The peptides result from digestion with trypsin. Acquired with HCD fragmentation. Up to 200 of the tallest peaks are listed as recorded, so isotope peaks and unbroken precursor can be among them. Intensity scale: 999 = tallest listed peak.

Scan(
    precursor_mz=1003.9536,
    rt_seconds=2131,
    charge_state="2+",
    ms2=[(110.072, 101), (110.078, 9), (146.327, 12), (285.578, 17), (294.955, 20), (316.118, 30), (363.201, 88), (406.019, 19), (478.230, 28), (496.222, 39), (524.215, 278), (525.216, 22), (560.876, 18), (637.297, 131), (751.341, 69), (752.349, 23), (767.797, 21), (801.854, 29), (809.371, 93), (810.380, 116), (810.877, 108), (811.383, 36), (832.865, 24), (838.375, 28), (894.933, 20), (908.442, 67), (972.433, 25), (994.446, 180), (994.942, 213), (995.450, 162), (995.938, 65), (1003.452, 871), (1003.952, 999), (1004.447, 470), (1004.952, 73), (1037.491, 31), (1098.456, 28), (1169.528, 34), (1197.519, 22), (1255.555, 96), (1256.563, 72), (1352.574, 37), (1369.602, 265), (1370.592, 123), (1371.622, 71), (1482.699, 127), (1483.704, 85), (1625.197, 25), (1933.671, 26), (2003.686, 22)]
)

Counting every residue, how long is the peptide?
Residues: 19.

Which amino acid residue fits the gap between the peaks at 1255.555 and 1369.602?
gap=114.047; residue=asparagine (N); residue mass=114.043

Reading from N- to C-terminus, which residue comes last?
Arginine (R)

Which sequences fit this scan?
GTSAAHLNSMEVTTEDTSR [strong, 90%]

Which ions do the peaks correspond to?
110.07 (H immonium) | 363.20 (y_3) | 478.23 (y_4) | 801.85 (y_14-17(2+)) | 809.37 (y_7) | 810.38 (y_14(2+)) | 810.88 (y_14(2+) M+1) | 811.38 (y_14(2+) M+2) | 908.44 (y_8) | 1037.49 (y_9) | 1255.56 (y_11) | 1256.56 (y_11 M+1) | 1352.57 (y_12-17) | 1369.60 (y_12) | 1482.70 (y_13) | 1483.70 (y_13 M+1)

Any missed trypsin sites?
Zero.

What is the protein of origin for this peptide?
Uncharacterized protein C11orf24 (C11orf24, Q96F05), residues 68 to 86.

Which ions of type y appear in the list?
y3, y4, y7, y8, y9, y11, y12, y13 and y14.